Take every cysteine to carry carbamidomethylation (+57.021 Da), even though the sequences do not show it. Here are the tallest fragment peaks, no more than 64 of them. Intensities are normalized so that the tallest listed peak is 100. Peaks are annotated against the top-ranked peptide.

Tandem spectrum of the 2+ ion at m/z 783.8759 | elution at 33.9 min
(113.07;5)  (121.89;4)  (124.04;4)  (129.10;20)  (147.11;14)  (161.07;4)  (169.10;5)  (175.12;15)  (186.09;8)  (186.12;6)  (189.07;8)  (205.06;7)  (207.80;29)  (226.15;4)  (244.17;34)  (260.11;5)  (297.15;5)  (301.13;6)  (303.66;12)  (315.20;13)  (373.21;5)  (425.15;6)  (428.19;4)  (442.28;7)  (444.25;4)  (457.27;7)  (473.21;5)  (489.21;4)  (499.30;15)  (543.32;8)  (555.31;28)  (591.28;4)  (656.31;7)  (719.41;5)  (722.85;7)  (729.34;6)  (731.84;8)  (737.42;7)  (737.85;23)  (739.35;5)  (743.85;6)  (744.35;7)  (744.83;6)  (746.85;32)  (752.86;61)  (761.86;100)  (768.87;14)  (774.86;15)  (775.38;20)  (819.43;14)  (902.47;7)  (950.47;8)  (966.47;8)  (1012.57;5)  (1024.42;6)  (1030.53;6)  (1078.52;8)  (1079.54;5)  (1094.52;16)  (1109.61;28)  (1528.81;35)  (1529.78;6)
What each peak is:
m/z 129.10: y(1)-H2O
m/z 147.11: y(1)
m/z 161.07: a(2)
m/z 189.07: b(2)
m/z 226.15: y(2)-H2O
m/z 244.17: y(2)
m/z 260.11: b(3)
m/z 315.20: y(3)
m/z 457.27: y(5)
m/z 473.21: b(5)
m/z 489.21: internal NVQM(+15.99)
m/z 746.85: y(14)-NH3^2
m/z 774.86: precursor-H2O^2
m/z 819.43: y(8)
m/z 902.47: y(9)-CH4SO
m/z 966.47: y(9)
m/z 1030.53: y(10)-CH4SO
m/z 1094.52: y(10)
Proposed sequence: GMANVQM(+15.99)SFQAAAPK
P(correct): 0.98
Molecular formula: C66H107N19O21S2
Theoretical neutral mass: 1565.7330 Da
Precursor error: +2.7 ppm
Bonds covered: 9 of 14
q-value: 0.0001
Residues the ladder does not order: G1-M2, N4-V5, S8-Q10

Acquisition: The sample analysed here came from Burkholderia sp. H5.7(2011). Experimental condition: strain: SRS-46; genome: SAMN08567954; material: cells; treatment: uranyl nitrate; dose: 1000 µM uranium; time: 1 day; medium: 4 M medium with 0.04% yeast extract. Enzyme used for proteolysis: trypsin. Data were collected on Q Exactive.